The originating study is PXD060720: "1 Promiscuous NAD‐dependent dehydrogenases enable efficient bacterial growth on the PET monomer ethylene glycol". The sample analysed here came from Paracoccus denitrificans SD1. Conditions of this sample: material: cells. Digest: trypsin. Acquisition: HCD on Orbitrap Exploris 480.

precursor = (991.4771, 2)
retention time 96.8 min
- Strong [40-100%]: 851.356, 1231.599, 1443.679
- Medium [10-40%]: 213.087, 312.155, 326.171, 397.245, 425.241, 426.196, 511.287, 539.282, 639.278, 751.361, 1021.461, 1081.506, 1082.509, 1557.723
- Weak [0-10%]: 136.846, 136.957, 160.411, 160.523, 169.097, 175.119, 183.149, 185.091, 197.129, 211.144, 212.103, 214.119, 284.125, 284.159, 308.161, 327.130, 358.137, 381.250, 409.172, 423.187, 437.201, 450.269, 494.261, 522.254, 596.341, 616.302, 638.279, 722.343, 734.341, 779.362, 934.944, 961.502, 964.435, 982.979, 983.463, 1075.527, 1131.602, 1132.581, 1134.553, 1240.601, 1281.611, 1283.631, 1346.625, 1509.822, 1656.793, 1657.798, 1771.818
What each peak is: 175.119: y1+ | 183.149: a2+ | 185.091: PD-CO internal | 211.144: b2+ | 212.103: NP internal | 213.087: PD internal | 214.119: VN internal | 284.125: PDA internal | 308.161: b3-H2O+ | 312.155: PDV internal | 326.171: b3+ | 327.130: NPD internal | 381.250: PLGL internal | 397.245: a4+ | 425.241: b4+ | 426.196: PDVN internal | 437.201: y3+ | 511.287: a5+ | 522.254: b5-NH3+ | 539.282: b5+ | 616.302: y11++ | 638.279: PDVNPD internal | 639.278: y5+ | 722.343: y13++ | 734.341: b7-NH3+ | 751.361: b7+ | 779.362: y14++ | 851.356: y7+ | 934.944: y17++ | 961.502: b9+ | 964.435: y8+ | 1021.461: y9+ | 1131.602: b11+ | 1134.553: y10+ | 1231.599: y11+ | 1346.625: y12+ | 1443.679: y13+ | 1557.723: y14+ | 1656.793: y15+ | 1657.798: y15+ M+1 | 1771.818: y16+
Top hit: LPDVNPDPLGLPDAMMMR, probability 99%
Monoisotopic mass: 1980.9471 Da
Share of listed intensity explained: 83%
Bonds covered: 14 of 17
Protein's organism: Paracoccus denitrificans
Order not fixed by the main ion series: P12-D13, A14-M15